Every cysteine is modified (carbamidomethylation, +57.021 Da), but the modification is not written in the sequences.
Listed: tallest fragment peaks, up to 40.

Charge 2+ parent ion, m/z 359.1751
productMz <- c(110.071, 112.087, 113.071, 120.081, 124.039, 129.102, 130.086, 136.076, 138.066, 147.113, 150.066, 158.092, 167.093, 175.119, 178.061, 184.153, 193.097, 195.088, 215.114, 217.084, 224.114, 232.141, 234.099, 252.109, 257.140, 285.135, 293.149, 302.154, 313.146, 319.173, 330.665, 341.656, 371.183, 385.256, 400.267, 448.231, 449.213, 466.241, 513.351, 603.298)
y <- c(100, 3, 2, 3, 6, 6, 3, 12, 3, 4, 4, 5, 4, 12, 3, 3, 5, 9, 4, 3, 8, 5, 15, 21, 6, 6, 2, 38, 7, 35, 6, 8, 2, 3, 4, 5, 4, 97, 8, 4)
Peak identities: y1 (175.119); y2 (232.141); y3 (319.173); y4 (466.241); y5 (603.298); y5(2+) (302.154); y6(2+) (330.665); b3 (252.109); y1-NH3 (158.092); y2-NH3 (215.114); y4-H2O (448.231); y4-NH3 (449.213); y5-H2O(2+) (293.149); b3-H2O (234.099); a3 (224.114); int GH-CO (167.093); int GH (195.088); int HF-CO (257.140); int HF (285.135); immonium H (110.071); immonium R-NH3 (112.087); immonium F (120.081)
Top candidate: GGHFSGR
Confidence: secure, 99%
Could also be: -
Modified residues: none
Theoretical neutral mass: 716.3354 Da
Error: +0.3 ppm
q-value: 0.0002
Source protein: Chorismate synthase (aroC, A0A857DFM8)
Taxon: Dehalobacter restrictus
Neutral mass: 716.336 Da
Order not shown by the fragments: none

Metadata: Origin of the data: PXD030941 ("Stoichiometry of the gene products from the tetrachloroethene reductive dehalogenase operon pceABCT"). Species sampled: Dehalobacter restrictus. Protease: trypsin. How were the spectra acquired? On Orbitrap Exploris 480, using HCD.